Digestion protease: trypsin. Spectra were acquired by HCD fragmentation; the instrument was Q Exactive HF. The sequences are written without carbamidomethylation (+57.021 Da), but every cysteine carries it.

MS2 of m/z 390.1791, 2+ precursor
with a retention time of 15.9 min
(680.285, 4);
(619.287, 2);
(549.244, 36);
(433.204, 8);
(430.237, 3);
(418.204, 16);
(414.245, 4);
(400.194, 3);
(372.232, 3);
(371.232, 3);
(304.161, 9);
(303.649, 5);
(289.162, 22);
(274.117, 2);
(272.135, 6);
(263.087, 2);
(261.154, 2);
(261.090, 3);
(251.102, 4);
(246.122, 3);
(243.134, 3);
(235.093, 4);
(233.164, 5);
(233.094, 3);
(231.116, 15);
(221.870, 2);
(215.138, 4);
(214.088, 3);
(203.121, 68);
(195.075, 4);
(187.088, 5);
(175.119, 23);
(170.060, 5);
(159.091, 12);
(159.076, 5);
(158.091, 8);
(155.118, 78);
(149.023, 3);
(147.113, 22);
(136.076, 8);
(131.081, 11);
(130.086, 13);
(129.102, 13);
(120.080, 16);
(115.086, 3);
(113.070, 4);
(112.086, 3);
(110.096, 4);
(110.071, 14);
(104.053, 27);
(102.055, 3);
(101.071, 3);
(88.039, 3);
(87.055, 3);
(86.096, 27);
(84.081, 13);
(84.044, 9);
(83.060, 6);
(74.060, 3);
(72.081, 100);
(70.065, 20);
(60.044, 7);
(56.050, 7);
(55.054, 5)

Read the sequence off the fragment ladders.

With a charge of 2+, the precursor at m/z 390.1791 amounts to 778.344 Da as a neutral molecule.

y ladder, read from the C-terminal end, beginning with water plus a proton (19.018):
y1 175.119: +156.101 = R
y? 289.162: +114.043 = possibly N, or G + G
y? 418.204: +129.042 = E
y? 549.244: +131.040 = M
y? 680.285: +131.041 = M
MH+ exceeds the last y ion by 99.07, corresponding to V

From these steps alone: VMME[114.043]R.

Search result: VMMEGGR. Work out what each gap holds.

114.043 = GG (calculated 114.043)
The whole peptide comes to 778.347 Da, against 778.344 measured.

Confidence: 99%
Interpreted peaks: {"imm. V": 72.08, "imm. E-H2O": 84.04, "imm. E": 102.06, "imm. M": 104.05, "imm. R-NH3": 112.09, "y1-NH3": 158.09, "y1": 175.12, "a2": 203.12, "b2": 231.12, "internal ME-CO": 233.09, "internal MM-CO": 235.09, "internal ME": 261.09, "internal MM": 263.09, "y3-NH3": 272.14, "y3": 289.16, "y4-H2O": 400.19, "y4": 418.20, "y5": 549.24, "y6": 680.29}